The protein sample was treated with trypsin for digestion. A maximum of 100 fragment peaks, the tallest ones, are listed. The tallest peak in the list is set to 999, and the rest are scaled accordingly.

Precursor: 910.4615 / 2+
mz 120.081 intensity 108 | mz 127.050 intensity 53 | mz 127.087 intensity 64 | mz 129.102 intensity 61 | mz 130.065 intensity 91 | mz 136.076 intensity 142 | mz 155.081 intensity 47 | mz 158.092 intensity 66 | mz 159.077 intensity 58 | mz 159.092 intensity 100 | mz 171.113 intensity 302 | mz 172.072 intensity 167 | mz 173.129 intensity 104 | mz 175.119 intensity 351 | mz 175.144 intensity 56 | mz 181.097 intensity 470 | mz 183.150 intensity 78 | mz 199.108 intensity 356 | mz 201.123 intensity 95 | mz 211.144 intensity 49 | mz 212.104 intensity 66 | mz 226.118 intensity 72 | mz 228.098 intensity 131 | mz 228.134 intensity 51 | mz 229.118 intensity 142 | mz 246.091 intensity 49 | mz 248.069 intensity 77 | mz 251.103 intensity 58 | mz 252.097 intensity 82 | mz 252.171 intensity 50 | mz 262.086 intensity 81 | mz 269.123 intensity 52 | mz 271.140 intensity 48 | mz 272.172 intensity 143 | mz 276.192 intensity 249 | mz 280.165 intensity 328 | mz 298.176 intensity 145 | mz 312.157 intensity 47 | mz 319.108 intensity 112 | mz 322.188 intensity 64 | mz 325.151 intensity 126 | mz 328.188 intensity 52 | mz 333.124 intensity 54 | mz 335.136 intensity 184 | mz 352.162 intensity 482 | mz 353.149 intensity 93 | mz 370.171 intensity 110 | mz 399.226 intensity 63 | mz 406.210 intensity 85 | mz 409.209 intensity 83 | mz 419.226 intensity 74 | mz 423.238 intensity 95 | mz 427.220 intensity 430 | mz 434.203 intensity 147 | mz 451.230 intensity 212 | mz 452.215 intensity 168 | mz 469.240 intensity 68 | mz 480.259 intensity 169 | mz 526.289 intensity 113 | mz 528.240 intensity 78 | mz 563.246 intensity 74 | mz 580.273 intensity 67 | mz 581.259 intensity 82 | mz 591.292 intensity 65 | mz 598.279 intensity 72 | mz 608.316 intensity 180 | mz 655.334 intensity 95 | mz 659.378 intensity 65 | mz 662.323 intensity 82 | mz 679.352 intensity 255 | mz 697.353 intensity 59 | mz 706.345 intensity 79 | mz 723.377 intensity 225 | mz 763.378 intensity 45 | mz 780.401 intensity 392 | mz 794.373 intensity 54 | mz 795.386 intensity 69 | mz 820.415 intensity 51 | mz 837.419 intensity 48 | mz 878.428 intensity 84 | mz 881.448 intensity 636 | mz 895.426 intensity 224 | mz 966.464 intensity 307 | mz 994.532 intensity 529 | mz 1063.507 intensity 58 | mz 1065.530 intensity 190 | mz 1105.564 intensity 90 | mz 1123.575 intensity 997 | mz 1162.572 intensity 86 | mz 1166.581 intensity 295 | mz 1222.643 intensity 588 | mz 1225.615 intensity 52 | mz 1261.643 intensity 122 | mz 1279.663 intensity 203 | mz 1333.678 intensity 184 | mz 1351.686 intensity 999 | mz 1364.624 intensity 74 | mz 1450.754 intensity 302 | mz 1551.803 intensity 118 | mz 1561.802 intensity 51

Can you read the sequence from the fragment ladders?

The 2+ precursor ion, m/z 910.4615, has neutral mass 1818.908 Da.

y ions, from the C-terminus, starting at water plus a proton (19.018):
y1 175.119: +156.101 = R
y2 322.188: +147.069 = F
y3 423.238: +101.050 = T
y4 480.259: +57.021 = G
y5 608.316: +128.057 = Q
y6 679.352: +71.036 = A
y7 780.401: +101.049 = T
y8 881.448: +101.047 = T
y9 994.532: +113.084 = L/I
y10 1123.575: +129.043 = E
y11 1222.643: +99.068 = V
y12 1351.686: +129.043 = E
y13 1450.754: +99.068 = V
y14 1551.803: +101.049 = T
The whole peptide (MH+) lies 268.11 above the last y ion, matching a gap that could be H + M

The b ladder begins at 1.007 (a proton) and is read from the N-terminus:
b2 172.072: +171.065 = a gap that could be G + N
b3 269.123: +97.051 = P
b4 370.171: +101.048 = T
b5 469.240: +99.069 = V
b6 598.279: +129.039 = E
b7 697.353: +99.074 = V

These singly charged ions give only part of the sequence: [171.065 Da]PTVEVELTTAQGTFR. L is written for L/I.

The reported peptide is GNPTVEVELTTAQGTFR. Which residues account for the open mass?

GN weighs 171.064, for the gap of 171.065.
Total: 1818.911 Da calculated, 1818.908 Da from the precursor.

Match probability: 99%
Labelled peaks: y12 = 1351.686 | y10 = 1123.575 | y8 = 881.448 | y11 = 1222.643 | y9 = 994.532 | b4-18 = 352.162 | int PT-18 = 181.097 | int PTVE = 427.220 | y7 = 780.401 | int PT = 199.108 | y1 = 175.119 | int PTV-18 = 280.165 | y13 = 1450.754 | int PT-28 = 171.113 | y6 = 679.352 | b5-18 = 451.230 | y12-18 = 1333.678 | y5 = 608.316 | y4 = 480.259 | b5-17 = 452.215 | b2 = 172.072 | int QGTF = 434.203 | int PTV = 298.176 | int VE = 229.118 | y14 = 1551.803 | int PTVEV = 526.289 | b4 = 370.171 | immonium F = 120.081 | int TV-28 = 173.129 | int PTVEVE = 655.334 | int TV = 201.123 | y3 = 423.238 | b4-17 = 353.149 | y10-18 = 1105.564 | y3-17 = 406.210 | b6-17 = 581.259 | b3-17 = 252.097 | y6-17 = 662.323 | b6 = 598.279 | b5 = 469.240 | b6-18 = 580.273 | y1-17 = 158.092 | int NP = 212.104 | y5-17 = 591.292 | y2 = 322.188 | b7 = 697.353 | int GT = 159.077 | int VEV = 328.188 | b3 = 269.123 | y7-17 = 763.378